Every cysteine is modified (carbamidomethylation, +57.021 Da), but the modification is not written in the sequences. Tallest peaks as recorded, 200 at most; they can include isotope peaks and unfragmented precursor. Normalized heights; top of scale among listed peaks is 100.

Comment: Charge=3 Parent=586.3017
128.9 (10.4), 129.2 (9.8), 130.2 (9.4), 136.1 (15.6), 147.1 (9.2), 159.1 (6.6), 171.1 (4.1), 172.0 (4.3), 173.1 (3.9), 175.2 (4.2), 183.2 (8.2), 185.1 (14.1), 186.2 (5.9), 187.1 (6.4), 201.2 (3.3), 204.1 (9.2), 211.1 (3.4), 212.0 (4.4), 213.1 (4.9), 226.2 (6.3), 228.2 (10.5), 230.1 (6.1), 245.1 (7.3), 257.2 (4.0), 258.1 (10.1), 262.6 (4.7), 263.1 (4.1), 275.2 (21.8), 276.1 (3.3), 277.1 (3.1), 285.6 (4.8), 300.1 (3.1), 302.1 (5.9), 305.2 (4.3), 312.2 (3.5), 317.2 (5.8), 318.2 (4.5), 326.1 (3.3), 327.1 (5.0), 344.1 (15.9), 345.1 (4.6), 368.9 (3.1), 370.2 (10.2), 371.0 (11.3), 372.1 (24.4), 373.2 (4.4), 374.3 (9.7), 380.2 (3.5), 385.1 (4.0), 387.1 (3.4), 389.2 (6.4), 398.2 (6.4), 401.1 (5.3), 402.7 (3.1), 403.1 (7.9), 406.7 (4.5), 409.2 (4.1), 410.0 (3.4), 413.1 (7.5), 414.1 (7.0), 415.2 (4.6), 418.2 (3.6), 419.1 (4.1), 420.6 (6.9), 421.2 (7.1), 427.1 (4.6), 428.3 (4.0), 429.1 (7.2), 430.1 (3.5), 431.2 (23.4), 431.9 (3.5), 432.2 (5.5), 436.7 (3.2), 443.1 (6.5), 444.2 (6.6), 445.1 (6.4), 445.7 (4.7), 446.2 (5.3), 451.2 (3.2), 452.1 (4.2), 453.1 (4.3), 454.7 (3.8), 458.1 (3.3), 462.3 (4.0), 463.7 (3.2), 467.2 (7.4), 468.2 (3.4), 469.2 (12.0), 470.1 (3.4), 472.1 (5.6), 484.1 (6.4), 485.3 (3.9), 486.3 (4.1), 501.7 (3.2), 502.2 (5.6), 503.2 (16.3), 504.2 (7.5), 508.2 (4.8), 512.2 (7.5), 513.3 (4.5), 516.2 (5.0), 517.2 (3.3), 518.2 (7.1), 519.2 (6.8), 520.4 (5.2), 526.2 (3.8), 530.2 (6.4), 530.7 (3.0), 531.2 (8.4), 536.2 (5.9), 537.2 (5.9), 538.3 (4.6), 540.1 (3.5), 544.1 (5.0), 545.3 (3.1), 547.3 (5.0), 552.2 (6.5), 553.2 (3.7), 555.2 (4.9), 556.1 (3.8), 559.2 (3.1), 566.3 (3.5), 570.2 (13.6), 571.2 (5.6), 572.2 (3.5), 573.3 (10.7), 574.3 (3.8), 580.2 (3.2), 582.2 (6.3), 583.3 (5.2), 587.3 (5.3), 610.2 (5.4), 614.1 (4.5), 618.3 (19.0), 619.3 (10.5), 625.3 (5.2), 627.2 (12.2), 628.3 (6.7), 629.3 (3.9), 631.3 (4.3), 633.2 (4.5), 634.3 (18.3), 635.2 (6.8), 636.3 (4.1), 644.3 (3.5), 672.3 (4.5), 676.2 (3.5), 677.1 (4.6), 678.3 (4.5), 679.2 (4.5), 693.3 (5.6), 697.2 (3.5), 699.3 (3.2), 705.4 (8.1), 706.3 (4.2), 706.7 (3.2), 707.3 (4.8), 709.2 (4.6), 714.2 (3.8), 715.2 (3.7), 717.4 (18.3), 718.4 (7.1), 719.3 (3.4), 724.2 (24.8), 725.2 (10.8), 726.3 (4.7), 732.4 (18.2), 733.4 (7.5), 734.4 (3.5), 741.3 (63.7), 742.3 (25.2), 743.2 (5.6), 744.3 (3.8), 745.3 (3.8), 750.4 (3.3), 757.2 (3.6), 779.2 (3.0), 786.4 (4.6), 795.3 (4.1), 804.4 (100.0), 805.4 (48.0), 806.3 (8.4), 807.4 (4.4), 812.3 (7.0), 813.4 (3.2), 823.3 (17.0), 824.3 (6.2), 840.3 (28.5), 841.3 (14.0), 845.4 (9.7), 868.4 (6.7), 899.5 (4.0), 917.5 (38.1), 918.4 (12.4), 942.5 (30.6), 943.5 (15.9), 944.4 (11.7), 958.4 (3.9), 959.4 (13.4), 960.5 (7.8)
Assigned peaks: 147.1 y1, 275.2 y2, 374.3 y3, 503.2 y4, 618.3 y5, 717.4 y6, 804.4 y7, 917.5 y8, 372.1 b3, 469.2 b4, 570.2 b5, 627.2 b6, 741.3 b7, 840.3 b8, 724.2 b7-NH3, 344.1 a3, 258.1 b2 or y2-NH3, 373.2 b3 13C, 470.1 b4 13C, 571.2 b5 13C, 628.3 b6 13C, 718.4 y6 13C, 725.2 b7-NH3 13C, 742.3 b7 13C, 805.4 y7 13C, 841.3 b8 13C, 918.4 y8 13C
Shortlist:
1. PCNPTGNVISVDEVKK, confident
Mods: only the fixed ones; Formula: C74H125N21O26S; Calculated monoisotopic mass: 1755.8825 Da; Error: +0.4 ppm; Matched intensity: 36%; Bond coverage: 13 of 15; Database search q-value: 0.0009; Protein: Aminotransferase (Tery_3688, Q10YC5); Residues: 195-210; Protein's organism: Trichodesmium erythraeum; Neutral mass: 1755.883 Da; Order not fixed by the main ion series: P1-N3

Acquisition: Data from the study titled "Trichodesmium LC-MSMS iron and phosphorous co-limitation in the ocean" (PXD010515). The sample originates from Trichodesmium erythraeum IMS101. Conditions of this sample: strain: IMS101. Peptides were generated by digestion with trypsin. Instrument used: Orbitrap Fusion. Fragment m/z values are accurate only to about 0.5.